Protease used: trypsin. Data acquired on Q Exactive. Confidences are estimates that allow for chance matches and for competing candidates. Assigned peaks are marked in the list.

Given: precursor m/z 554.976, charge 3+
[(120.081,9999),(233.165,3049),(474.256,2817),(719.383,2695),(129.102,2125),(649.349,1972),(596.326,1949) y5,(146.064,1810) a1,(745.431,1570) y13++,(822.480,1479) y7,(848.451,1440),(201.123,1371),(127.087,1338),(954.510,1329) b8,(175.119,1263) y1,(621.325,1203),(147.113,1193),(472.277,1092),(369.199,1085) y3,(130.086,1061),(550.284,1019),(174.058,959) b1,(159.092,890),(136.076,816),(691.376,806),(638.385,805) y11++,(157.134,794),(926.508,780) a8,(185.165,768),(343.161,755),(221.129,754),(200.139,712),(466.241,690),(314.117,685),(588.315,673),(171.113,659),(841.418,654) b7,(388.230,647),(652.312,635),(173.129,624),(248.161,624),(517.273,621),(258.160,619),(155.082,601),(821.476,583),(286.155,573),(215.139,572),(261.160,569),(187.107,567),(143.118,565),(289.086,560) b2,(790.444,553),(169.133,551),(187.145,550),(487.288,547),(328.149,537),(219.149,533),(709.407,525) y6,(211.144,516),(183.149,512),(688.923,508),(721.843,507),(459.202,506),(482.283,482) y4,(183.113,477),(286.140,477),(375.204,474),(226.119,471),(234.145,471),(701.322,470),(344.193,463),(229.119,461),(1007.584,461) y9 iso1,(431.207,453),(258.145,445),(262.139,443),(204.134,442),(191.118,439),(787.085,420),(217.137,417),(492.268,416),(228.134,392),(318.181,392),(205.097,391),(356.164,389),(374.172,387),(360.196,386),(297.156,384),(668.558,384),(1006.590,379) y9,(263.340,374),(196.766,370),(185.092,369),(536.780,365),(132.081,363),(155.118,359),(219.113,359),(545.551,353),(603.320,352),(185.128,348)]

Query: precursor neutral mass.
Taking the proton mass 1.00728 off the m/z and then multiplying by 3 gives 1661.906 Da.

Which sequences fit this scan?
(+42.01)-MDVLRPSLINIHGR
Posterior probability: 0.99
Likely co-fragmented peptide: IGFVGFPSVGK/2 at m/z 554.31, with y1 (147.113) | b2 (171.113) | y2 (204.134) | b3 (318.181) | y5 (487.288) | y7 (691.376) | y8 (790.444)